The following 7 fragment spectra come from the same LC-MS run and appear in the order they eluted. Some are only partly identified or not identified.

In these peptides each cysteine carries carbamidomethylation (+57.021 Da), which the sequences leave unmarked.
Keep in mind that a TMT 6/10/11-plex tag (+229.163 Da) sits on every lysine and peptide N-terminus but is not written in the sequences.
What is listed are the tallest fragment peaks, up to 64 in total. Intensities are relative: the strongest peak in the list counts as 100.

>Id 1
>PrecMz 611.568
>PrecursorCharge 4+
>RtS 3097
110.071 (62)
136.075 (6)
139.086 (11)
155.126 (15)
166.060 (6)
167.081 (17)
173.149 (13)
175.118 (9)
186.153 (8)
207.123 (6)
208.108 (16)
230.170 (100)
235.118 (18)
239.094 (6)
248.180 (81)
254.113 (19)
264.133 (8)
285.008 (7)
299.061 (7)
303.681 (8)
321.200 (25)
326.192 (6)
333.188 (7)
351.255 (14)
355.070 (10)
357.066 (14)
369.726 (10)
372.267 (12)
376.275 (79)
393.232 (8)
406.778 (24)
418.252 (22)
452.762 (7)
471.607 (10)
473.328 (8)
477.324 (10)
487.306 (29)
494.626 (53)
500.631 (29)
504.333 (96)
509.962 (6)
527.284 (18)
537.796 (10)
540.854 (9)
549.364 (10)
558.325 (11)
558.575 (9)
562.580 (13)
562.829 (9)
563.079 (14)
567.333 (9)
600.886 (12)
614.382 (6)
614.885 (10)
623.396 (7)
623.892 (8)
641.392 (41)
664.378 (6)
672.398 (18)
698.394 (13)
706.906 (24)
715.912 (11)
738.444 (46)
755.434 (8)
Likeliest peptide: KRS(+79.97)LATMDS(+79.97)PPHQK
Match confidence: 95%
Formula: C91[13C]12H176N25[15N]3O33P2S
Peak labels: 110.07 (immonium H); 207.12 (internal PH-CO); 230.17 (whole tag); 235.12 (internal PH); 321.20 (y(3) 2+); 369.73 (y(4) 2+); 372.27 (b(2) 2+); 376.28 (y(1)); 406.78 (b(3)-H3PO4 2+); 418.25 (y(5) 2+); 452.76 (y(6)-H3PO4 2+); 487.31 (y(2)-NH3); 504.33 (y(2)); 549.36 (b(6)-H3PO4 2+); 614.89 (b(7)-H3PO4 2+); 641.39 (y(3)); 672.40 (b(8)-H3PO4 2+); 738.44 (y(4))

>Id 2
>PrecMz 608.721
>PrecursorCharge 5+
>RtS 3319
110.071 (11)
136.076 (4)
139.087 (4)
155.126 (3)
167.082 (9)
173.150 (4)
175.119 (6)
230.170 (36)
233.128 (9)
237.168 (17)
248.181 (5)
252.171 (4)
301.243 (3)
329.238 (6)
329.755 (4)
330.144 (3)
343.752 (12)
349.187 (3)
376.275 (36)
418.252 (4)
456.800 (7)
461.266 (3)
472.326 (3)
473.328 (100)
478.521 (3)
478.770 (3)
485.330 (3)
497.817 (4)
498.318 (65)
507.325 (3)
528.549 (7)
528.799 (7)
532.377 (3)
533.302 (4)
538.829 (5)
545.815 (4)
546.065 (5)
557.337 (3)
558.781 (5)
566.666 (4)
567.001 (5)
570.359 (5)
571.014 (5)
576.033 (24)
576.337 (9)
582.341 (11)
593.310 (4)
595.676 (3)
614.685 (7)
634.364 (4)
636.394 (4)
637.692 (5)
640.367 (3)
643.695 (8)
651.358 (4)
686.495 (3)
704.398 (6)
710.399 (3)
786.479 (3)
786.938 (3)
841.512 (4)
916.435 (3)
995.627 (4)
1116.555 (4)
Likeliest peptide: VKPET(+79.97)PPRQS(+79.97)HSGSISPYPK
Match confidence: 35%
Other candidates: VKPET(+79.97)PPRQSHSGSIS(+79.97)PYPK, probability 25%; VKPET(+79.97)PPRQSHS(+79.97)GSISPYPK, probability 10%; VKPET(+79.97)PPRQSHSGS(+79.97)ISPYPK, probability 5%
Peak labels for the first candidate: 110.07 (immonium H); 136.08 (immonium Y); 230.17 (whole tag); 237.17 (y(2) 2+); 301.24 (a(1)); 329.24 (b(1)); 343.75 (b(2) 2+); 376.28 (y(1)); 456.80 (b(4) 2+); 473.33 (y(2)); 498.32 (b(5)-H3PO4 2+); 636.39 (y(3)); 651.36 (y(10) 2+); 686.50 (b(2)); 995.63 (b(5)-H3PO4)

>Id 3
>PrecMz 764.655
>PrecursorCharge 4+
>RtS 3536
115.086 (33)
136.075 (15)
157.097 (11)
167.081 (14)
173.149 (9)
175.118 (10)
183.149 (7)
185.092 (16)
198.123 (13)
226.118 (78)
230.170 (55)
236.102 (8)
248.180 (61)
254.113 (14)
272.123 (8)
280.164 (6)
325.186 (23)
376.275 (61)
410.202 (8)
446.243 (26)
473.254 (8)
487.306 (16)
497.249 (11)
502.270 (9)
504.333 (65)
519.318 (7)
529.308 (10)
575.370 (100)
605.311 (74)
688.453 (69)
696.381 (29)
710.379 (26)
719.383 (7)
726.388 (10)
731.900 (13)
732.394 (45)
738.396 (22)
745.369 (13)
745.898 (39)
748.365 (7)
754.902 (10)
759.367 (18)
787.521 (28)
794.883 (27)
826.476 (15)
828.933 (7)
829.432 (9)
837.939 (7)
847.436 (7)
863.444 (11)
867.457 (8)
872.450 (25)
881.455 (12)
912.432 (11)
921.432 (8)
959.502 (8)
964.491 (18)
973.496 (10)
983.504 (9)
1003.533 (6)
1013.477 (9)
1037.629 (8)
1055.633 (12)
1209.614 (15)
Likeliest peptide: TDSQSVRHS(+79.97)PIAPSSPSPQVLAQK
Match confidence: 99%
Formula: C123[13C]8H218N35[15N]2O44P
Peak labels: 157.10 (internal PS-CO); 167.08 (internal PS-H2O); 185.09 (internal PS); 198.12 (internal PQ-CO); 226.12 (internal PQ); 230.17 (whole tag); 254.11 (internal PSS-H2O); 272.12 (internal PSS); 325.19 (internal PQV); 376.28 (y(1)); 410.20 (internal PSPQ); 446.24 (b(2)); 487.31 (y(2)-NH3); 502.27 (b(7) 2+); 504.33 (y(2)); 575.37 (y(3)); 605.31 (b(9)-H3PO4 2+); 688.45 (y(4)); 710.38 (b(11)-H3PO4 2+); 745.90 (b(12)-H3PO4 2+); 748.37 (b(5)); 759.37 (b(11) 2+); 787.52 (y(5)); 794.88 (b(12) 2+); 826.48 (y(14) 2+); 837.94 (b(14)-H3PO4 2+); 847.44 (b(6)); 881.46 (b(15)-H3PO4 2+); 921.43 (b(15)-H2O 2+); 973.50 (b(17)-H3PO4 2+); 1003.53 (b(7)); 1013.48 (b(17)-H2O 2+); 1209.61 (b(9)-H3PO4)

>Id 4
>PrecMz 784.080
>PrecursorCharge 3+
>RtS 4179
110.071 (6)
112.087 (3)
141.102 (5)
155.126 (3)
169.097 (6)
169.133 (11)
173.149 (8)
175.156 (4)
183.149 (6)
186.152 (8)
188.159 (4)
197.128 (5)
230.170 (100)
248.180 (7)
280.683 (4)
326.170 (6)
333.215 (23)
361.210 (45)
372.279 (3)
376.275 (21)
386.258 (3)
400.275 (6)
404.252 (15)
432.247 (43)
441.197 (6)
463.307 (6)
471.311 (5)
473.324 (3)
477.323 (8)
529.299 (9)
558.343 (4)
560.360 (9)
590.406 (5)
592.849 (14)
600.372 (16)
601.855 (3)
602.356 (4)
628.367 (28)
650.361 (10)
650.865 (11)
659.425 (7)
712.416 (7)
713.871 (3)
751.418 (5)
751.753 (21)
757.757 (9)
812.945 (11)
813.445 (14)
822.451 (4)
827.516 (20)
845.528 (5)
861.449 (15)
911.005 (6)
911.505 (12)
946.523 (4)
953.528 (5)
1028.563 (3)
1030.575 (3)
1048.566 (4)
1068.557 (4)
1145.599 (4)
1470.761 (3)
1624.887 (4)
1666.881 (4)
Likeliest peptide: MAPVPLDDS(+79.97)NRPASLTK
Match confidence: 55%
Other candidates: MAPVPLDDSNRPAS(+79.97)LTK, probability 40%
Peak labels for the first candidate: 112.09 (immonium R-NH3); 141.10 (internal AP-CO); 169.10 (internal AP); 169.13 (internal PV-CO); 197.13 (internal PV); 230.17 (whole tag); 326.17 (internal PLD); 333.22 (a(1)); 361.21 (b(1)); 376.28 (y(1)); 404.25 (a(2)); 432.25 (b(2)); 441.20 (internal PLDD); 477.32 (y(2)); 529.30 (b(3)); 558.34 (y(8) 2+); 590.41 (y(3)); 592.85 (y(9)-H3PO4 2+); 600.37 (a(4)); 628.37 (b(4)); 650.36 (y(10)-H3PO4 2+); 650.87 (y(10)-H3PO4 2+ isotope); 659.43 (y(4)-H2O); 751.42 (p-H3PO4 3+); 812.95 (y(13)-H3PO4 2+); 813.45 (y(13)-H3PO4 2+ isotope); 827.52 (y(6)-H2O); 845.53 (y(6)); 911.01 (y(15)-H3PO4 2+); 911.51 (y(15)-H3PO4 2+ isotope); 946.52 (y(16)-H3PO4 2+); 953.53 (b(7)); 1068.56 (b(8)); 1624.89 (y(13)-H3PO4)

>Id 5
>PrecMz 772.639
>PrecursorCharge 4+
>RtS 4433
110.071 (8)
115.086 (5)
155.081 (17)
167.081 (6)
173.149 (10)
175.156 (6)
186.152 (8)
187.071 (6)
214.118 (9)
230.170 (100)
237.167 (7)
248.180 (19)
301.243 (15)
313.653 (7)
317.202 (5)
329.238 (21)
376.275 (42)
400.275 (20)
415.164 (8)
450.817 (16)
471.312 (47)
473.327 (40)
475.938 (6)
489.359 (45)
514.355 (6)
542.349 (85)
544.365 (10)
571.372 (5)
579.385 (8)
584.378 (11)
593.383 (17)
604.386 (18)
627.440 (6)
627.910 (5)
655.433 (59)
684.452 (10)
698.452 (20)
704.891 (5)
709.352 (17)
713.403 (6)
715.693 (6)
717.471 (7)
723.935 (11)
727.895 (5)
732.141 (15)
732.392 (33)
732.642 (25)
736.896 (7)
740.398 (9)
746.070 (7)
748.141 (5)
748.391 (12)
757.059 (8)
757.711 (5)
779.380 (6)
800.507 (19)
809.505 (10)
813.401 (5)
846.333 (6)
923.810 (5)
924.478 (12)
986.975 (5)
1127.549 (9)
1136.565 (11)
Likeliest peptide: VAAALPGMES(+79.97)TQDRSREDM(+15.99)IDIK
Match confidence: 25%
Other candidates: VAAALPGM(+15.99)ESTQDRS(+79.97)REDMIDIK, probability 25%; VAAALPGMESTQDRS(+79.97)REDM(+15.99)IDIK, probability 25%; VAAALPGMEST(+79.97)QDRSREDM(+15.99)IDIK, probability 15%
Peak labels for the first candidate: 214.12 (internal AAA); 230.17 (whole tag); 301.24 (a(1)); 329.24 (b(1)); 376.28 (y(1)); 400.28 (b(2)); 415.16 (internal PGME); 471.31 (b(3)); 489.36 (y(2)); 514.36 (a(4)); 542.35 (b(4)); 604.39 (y(3)); 627.44 (a(5)); 655.43 (b(5)); 717.47 (y(4)); 748.14 (p-H3PO4 4+); 748.39 (p-H3PO4 4+ isotope); 800.51 (y(5)-CH4SO); 809.51 (b(7))

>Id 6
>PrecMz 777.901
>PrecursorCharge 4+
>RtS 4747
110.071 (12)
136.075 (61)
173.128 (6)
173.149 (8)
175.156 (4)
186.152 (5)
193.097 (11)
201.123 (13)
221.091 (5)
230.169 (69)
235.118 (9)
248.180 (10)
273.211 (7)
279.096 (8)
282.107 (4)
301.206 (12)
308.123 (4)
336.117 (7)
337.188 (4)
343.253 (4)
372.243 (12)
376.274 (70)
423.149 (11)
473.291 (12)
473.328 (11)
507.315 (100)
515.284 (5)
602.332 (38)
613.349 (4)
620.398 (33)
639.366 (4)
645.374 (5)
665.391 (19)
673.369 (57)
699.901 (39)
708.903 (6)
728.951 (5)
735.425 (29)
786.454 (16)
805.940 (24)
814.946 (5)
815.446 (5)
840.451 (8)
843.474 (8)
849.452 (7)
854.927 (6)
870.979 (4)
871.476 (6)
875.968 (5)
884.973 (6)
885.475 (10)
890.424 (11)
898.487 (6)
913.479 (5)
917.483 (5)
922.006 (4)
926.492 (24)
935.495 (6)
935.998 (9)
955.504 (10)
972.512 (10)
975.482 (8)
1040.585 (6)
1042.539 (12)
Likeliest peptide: AATEALGEKS(+79.97)PDSATVSGYDIMK
Match confidence: 98%
Formula: C123[13C]12H222N28[15N]3O47PS
Peak labels: 136.08 (immonium Y); 173.13 (internal TV-CO); 193.10 (internal GY-CO); 201.12 (internal TV); 221.09 (internal GY); 230.17 (whole tag); 273.21 (a(1)); 279.10 (internal YD); 301.21 (b(1)); 308.12 (internal SGY); 336.12 (internal GYD); 372.24 (b(2)); 376.27 (y(1)); 423.15 (internal SGYD); 473.29 (b(3)); 507.32 (y(2)); 602.33 (b(4)); 620.40 (y(3)); 645.37 (a(5)); 665.39 (b(9) 2+); 673.37 (b(5)); 699.90 (b(10)-H3PO4 2+); 735.43 (y(4)); 786.45 (b(6)); 805.94 (b(12)-H3PO4 2+); 843.47 (b(7)); 849.45 (b(13)-H3PO4 2+); 854.93 (b(12) 2+); 884.97 (b(14)-H3PO4 2+); 885.48 (b(14)-H3PO4 2+ isotope); 898.49 (y(5)); 935.50 (b(15)-H3PO4 2+); 936.00 (b(15)-H3PO4 2+ isotope); 955.50 (y(6)); 972.51 (b(8)); 975.48 (b(15)-H2O 2+); 1042.54 (y(7))

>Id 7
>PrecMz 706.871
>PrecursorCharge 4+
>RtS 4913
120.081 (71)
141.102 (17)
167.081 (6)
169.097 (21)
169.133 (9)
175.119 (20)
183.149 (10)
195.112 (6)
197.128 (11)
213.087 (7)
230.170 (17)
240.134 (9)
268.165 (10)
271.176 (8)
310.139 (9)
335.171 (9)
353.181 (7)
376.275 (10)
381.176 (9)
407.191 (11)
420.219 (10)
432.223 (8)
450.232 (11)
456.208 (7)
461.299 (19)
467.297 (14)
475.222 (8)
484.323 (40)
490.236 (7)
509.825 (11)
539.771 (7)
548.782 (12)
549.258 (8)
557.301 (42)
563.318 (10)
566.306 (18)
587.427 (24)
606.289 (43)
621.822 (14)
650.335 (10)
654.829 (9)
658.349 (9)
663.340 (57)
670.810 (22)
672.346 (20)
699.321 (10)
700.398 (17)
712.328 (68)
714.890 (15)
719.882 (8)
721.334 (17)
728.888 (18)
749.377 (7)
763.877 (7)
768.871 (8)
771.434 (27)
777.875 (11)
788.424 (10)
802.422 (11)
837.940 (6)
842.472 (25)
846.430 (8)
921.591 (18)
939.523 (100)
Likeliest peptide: RRGSSGS(+79.97)VDETLFALPAASEPVIR
Match confidence: 45%
Other candidates: RRGSS(+79.97)GSVDETLFALPAASEPVIR, probability 30%; RRGS(+79.97)SGSVDETLFALPAASEPVIR, probability 20%
Peak labels for the first candidate: 120.08 (immonium F); 141.10 (internal PA-CO); 169.10 (internal PA); 169.13 (internal PV-CO); 175.12 (y(1)); 197.13 (internal PV); 230.17 (whole tag); 240.13 (internal PAA); 271.18 (y(2)-NH3); 456.21 (internal PAASE); 467.30 (y(4)-NH3); 484.32 (y(4)); 490.24 (b(7)-H2O 2+); 539.77 (b(8)-H2O 2+); 557.30 (b(9)-H3PO4 2+); 606.29 (b(9) 2+); 621.82 (b(10)-H3PO4 2+); 670.81 (b(10) 2+); 672.35 (b(11)-H3PO4 2+); 700.40 (y(6)); 712.33 (b(11)-H2O 2+); 721.33 (b(11) 2+); 728.89 (b(12)-H3PO4 2+); 768.87 (b(12)-H2O 2+); 771.43 (y(7)); 777.88 (b(12) 2+); 802.42 (b(13)-H3PO4 2+); 837.94 (b(14)-H3PO4 2+); 842.47 (y(8)); 846.43 (b(22) 3+); 939.52 (y(9))

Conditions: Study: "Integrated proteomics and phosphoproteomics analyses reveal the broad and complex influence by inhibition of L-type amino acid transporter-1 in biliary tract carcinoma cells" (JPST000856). Organism(s): Homo sapiens. Sample conditions: strain: HuCCT1; material: biliary tract cancer cells; extract: IMAC phosphopeptide enrichment. Peptides were produced with trypsin as the protease. Analysis was carried out on Q Exactive.